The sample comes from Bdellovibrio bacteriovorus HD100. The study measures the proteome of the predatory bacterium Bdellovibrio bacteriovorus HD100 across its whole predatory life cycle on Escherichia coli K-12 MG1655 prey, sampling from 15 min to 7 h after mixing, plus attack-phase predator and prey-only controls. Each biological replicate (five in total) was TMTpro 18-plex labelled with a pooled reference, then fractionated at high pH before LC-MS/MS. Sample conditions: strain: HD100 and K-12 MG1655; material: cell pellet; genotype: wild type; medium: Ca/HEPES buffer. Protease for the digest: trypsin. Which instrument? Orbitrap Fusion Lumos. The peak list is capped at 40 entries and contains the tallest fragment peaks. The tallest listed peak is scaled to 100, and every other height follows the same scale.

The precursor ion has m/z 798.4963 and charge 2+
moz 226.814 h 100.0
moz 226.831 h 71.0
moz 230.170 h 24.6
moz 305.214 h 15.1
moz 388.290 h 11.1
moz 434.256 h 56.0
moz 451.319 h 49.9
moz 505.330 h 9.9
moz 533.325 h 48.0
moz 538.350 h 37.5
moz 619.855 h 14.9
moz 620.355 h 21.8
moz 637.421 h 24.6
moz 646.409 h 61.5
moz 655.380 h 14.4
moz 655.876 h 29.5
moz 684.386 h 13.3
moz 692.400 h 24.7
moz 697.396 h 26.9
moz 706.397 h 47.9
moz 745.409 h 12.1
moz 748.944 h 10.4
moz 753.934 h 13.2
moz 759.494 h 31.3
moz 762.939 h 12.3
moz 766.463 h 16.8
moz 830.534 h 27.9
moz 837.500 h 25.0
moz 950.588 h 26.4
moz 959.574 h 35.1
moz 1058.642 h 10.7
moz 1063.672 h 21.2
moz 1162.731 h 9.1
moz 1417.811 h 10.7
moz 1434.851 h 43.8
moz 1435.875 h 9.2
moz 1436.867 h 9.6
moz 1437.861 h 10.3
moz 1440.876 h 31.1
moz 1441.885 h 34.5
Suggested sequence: (+304.21)-EVILAEVSK(+304.21)
Probability correct: 0.99
Lower-ranked matches: -
PTMs: a TMTpro tag on the N-terminus and a TMTpro tag on K9
Molecular formula: C60[13C]14H128N12[15N]4O21
Calculated monoisotopic mass: 1594.9791 Da
Share of listed intensity explained: 46%
Bond coverage: 8 of 8
Protein: Uncharacterized protein (Bd0214, Q6MR82)
Location: 112-120
Precursor neutral mass: 1594.978 Da
Marked peaks: intact tag (305.214); b1 (434.256); y1 (451.319); a2 (505.330); b2 (533.325); y2 (538.350); y3 (637.421); b3 (646.409); b4 (759.494); y4 (766.463); b5 (830.534); y5 (837.500); y6 (950.588); b6 (959.574); b7 (1058.642); y7 (1063.672); y8 (1162.731)